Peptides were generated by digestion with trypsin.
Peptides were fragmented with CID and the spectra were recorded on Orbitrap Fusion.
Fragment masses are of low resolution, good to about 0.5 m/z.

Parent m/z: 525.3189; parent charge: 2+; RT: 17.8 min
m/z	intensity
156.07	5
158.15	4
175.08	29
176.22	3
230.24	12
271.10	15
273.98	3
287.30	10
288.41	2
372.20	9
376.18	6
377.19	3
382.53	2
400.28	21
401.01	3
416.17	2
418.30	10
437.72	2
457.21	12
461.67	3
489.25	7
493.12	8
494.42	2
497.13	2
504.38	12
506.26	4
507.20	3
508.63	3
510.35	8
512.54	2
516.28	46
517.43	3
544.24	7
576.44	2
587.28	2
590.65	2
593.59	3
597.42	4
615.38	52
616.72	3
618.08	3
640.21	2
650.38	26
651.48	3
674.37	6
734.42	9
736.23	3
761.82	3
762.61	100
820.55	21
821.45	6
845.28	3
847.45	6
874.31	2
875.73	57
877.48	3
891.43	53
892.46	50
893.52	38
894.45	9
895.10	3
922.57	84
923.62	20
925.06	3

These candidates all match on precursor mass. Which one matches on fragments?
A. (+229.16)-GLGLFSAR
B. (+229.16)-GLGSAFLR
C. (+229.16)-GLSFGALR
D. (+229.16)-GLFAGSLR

B - (+229.16)-GLGSAFLR. The number of matched b and y ions is 8 for A, 12 for B, 9 for C and 9 for D.

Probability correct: 0.99
Annotation:
175.08 → y1
506.26 → y4
650.38 → y6
287.30 → b1
400.28 → b2
457.21 → b3
544.24 → b4
615.38 → b5
762.61 → b6
875.73 → b7
158.15 → y1-17
271.10 → y2-17
418.30 → y3-17
489.25 → y4-17
597.42 → b5-18
372.20 → a2
734.42 → a6
516.28 → precursor-18(2+)
651.48 → y6 iso1